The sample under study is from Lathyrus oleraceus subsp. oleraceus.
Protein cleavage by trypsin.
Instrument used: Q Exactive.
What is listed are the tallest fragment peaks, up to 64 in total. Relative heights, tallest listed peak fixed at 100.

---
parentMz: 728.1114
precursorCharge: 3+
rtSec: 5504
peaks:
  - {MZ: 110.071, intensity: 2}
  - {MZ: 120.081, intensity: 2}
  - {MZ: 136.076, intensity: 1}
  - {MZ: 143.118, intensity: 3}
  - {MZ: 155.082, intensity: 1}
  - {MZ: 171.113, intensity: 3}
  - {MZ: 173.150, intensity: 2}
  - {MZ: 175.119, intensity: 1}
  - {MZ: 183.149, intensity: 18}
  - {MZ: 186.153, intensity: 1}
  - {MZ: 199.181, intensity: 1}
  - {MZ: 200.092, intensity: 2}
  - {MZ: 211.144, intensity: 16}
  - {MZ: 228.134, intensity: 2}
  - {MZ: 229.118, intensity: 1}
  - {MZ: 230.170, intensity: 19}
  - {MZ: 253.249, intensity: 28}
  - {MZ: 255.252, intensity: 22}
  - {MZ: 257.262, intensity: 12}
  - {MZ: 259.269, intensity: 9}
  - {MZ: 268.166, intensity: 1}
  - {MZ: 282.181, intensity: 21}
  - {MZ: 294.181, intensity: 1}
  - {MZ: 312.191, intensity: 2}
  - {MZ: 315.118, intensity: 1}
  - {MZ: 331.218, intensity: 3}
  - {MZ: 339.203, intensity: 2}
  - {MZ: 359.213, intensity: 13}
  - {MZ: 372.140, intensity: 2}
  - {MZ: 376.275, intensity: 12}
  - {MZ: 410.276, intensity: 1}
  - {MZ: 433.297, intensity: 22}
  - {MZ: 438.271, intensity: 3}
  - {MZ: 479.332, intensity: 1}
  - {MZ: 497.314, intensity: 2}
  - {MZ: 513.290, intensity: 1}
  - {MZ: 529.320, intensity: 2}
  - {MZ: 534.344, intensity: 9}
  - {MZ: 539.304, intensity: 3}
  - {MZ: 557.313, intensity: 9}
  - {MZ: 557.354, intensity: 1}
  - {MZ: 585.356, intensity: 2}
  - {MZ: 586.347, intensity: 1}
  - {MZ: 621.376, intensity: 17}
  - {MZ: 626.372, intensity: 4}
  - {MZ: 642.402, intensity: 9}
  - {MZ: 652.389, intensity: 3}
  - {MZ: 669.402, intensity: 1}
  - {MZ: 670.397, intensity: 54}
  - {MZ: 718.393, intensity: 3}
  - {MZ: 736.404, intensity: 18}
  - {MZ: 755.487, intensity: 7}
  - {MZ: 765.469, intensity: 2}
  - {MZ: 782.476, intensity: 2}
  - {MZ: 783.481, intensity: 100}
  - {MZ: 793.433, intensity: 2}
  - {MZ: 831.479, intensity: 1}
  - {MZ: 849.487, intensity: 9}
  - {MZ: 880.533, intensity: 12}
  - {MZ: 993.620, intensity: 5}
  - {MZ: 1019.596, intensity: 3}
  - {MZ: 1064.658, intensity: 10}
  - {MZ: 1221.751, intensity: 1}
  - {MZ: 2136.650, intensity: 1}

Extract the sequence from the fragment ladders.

Charge 3+ and m/z 728.1114 put the neutral mass of the precursor at 2181.312 Da.

Reading from the C-terminal end, the y series starts at water plus a proton (19.018):
y1 376.275: +357.257 = K(+229.16)
y2 433.297: +57.022 = G
y3 534.344: +101.047 = T
y4 621.376: +87.032 = S
y5 736.404: +115.028 = D
y6 849.487: +113.083 = L/I
y8 1019.596: +170.109 = maybe A + V, or G + L/I; order not shown
From the final y ion to the full peptide (MH+): 1162.72 = residues left unassigned

b-ion series, N-terminus onward, starting at 1.007 (a proton):
b1 359.213: +358.206 = E with the terminal +229.16
b3 557.313: +198.100 = maybe P + T; order not shown
b4 670.397: +113.084 = L/I
b5 783.481: +113.084 = L/I
b6 880.533: +97.052 = P
b7 993.620: +113.087 = L/I
b8 1064.658: +71.038 = A

The complement of y 1019.596 lies 99.07 from b 1064.658: V

Reading, N- to C-terminus: [TMT6plex]-E[198.100]LLPLAV[170.109]LDSTGK[TMT6plex] (unresolved stretches are given as masses). Any L could be I.

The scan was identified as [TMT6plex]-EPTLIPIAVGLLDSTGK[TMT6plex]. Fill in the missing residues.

- PT: calculated 198.100, observed 198.100
- GL: calculated 170.106, observed 170.109
Peptide mass: 2181.303 Da (calculated).

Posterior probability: 99%
What each peak is: int AV-CO (143.118), int AV (171.113), int IP-CO (183.149), int IP (211.144), int AVG (228.134), int LD (229.118), whole tag (230.170), int PIA (282.181), int PTL-H2O (294.181), int PTL (312.191), a1 (331.218), b1 (359.213), y1 (376.275), y2 (433.297), int PIAVG (438.271), a3 (529.320), y3 (534.344), b3-H2O (539.304), b3 (557.313), y10-H2O 2+ (586.347), y4 (621.376), a4 (642.402), b4-H2O (652.389), b4 (670.397), y5-H2O (718.393), y5 (736.404), a5 (755.487), b5-H2O (765.469), b5 (783.481), y6-H2O (831.479), y6 (849.487), b6 (880.533), b7 (993.620), y8 (1019.596), b8 (1064.658)